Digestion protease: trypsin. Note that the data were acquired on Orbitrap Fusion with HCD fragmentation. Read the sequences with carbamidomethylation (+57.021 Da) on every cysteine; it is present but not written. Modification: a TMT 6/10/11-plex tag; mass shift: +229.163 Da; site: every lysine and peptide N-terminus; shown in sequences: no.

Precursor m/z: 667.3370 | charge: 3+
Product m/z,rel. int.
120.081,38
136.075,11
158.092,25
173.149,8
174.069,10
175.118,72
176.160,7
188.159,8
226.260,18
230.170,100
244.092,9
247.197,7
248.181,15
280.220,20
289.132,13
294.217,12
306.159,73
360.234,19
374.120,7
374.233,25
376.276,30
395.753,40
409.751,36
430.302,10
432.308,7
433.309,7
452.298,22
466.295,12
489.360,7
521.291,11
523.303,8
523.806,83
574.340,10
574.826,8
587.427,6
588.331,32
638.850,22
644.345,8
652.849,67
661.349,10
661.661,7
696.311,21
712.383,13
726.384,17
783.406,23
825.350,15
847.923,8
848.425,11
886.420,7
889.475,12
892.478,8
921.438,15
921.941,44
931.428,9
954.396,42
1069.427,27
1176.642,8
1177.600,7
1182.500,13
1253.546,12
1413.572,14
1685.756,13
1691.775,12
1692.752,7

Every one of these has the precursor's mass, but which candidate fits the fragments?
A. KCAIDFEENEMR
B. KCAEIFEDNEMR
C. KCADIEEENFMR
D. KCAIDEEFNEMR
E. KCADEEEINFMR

Select D (KCAIDEEFNEMR). A count of matched b and y ions gives 16 for A, 12 for B, 16 for C, 20 for D and 10 for E.

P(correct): 99%
Annotation:
- F immonium, 120.081
- y1-NH3, 158.092
- y1, 175.118
- intact tag, 230.170
- int. NE, 244.092
- y2-NH3, 289.132
- b1++, 294.217
- y2, 306.159
- int. DEE, 374.120
- b2++, 374.233
- b3++, 409.751
- b4++, 466.295
- b5++, 523.806
- b1, 587.427
- b6++, 588.331
- b7++, 652.849
- precursor-NH3+++, 661.661
- y5, 696.311
- b8++, 726.384
- b9++, 783.406
- y6, 825.350
- b10++, 847.923
- b10++ 13C, 848.425
- y7, 954.396
- y8, 1069.427
- y9, 1182.500
- y10, 1253.546
- y11, 1413.572